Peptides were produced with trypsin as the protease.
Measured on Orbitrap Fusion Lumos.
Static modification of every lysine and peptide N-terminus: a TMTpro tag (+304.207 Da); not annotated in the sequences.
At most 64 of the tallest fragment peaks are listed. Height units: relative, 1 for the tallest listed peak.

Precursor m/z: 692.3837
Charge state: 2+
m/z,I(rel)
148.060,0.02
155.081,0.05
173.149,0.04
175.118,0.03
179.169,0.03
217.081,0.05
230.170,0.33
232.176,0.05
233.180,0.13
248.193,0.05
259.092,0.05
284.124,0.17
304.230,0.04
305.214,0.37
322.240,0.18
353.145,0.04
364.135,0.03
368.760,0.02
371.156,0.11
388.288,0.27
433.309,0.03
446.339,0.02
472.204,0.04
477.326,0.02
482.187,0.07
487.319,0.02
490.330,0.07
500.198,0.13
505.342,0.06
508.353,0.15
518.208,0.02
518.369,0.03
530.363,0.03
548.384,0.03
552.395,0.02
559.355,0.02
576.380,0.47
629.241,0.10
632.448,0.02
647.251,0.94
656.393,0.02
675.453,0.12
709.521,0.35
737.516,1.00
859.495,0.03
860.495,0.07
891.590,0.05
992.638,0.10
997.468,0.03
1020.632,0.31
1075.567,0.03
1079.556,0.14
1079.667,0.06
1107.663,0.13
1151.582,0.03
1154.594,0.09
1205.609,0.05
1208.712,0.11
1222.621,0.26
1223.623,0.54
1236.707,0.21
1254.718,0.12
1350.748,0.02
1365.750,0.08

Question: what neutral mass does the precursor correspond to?
M = (m/z − 1.00728) × 2 = 1382.753 Da.

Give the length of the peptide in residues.
The peptide is 7 residues long.

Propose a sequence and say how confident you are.
KPGESEE (good)

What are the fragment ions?
148.060	y1
259.092	y2-18
284.124	internal-PGE
305.214	whole tag
364.135	y3
371.156	internal-PGES
500.198	internal-PGESE
629.241	y6-18
647.251	y6
709.521	a1
737.516	b1
891.590	b3
992.638	a4
1020.632	b4
1079.667	a5
1107.663	b5
1208.712	a6
1236.707	b6

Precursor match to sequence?
theoretical_mz=692.3842; error=-0.7 ppm.

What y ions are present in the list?
y1, y3 and y6.

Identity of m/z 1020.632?
At m/z 1020.632 the ion is b4, which denotes the first 4 residues (KPGE), charge 1+.

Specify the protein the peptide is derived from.
T-complex protein 1 subunit epsilon (Cct5, P80316), residues 535 to 541.